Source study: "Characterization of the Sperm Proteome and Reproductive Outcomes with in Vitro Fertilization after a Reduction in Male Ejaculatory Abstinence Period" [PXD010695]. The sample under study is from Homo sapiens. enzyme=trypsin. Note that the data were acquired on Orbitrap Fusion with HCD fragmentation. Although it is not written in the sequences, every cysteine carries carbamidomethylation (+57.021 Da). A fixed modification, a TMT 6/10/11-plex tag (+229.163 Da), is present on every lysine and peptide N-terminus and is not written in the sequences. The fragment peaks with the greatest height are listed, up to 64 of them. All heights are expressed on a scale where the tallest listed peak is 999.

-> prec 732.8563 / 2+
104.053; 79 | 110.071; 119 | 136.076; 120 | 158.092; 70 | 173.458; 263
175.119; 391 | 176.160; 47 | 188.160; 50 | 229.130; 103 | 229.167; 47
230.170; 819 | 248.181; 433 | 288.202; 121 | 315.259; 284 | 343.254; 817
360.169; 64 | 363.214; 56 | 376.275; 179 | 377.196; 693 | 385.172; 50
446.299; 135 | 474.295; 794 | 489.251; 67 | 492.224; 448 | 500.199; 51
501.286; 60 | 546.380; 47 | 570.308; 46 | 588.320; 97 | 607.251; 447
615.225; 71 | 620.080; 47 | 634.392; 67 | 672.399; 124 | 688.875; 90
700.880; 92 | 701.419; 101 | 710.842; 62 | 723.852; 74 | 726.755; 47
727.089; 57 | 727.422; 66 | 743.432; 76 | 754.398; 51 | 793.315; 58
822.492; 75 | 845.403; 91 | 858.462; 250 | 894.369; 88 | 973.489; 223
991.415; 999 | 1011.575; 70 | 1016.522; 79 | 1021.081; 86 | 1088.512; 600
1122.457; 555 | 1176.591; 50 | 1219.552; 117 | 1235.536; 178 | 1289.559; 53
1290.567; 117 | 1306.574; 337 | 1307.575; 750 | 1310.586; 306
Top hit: LMPTADDDMAR 99%
Formula: C57[13C]4H102N15[15N]O21S2
Matched intensity: 65%
Source protein: Ubiquitin carboxyl-terminal hydrolase 24 (USP24, Q9UPU5)
Residues: 1185-1195
Protein's organism: Homo sapiens
Neutral mass: 1463.698 Da
Residues the ladder does not order: none
Labelled peaks: 991.415: y9 | 230.170: cleaved tag | 343.254: b1 | 474.295: b2 | 377.196: y3 | 1088.512: b8 | 1122.457: y10 | 492.224: y4 | 607.251: y5 | 175.119: y1 | 315.259: a1 | 858.462: b6 | 973.489: b7 | 446.299: a2 | 672.399: b4 | 1219.552: b9 | 229.130: y2-NH3 | 894.369: y8 | 104.053: M immonium | 743.432: b5 | 723.852: prec-H2O²⁺ | 615.225: internal PTADDD | 158.092: y1-NH3 | 360.169: y3-NH3 | 793.315: y7 | 500.199: internal PTADD | 385.172: internal PTAD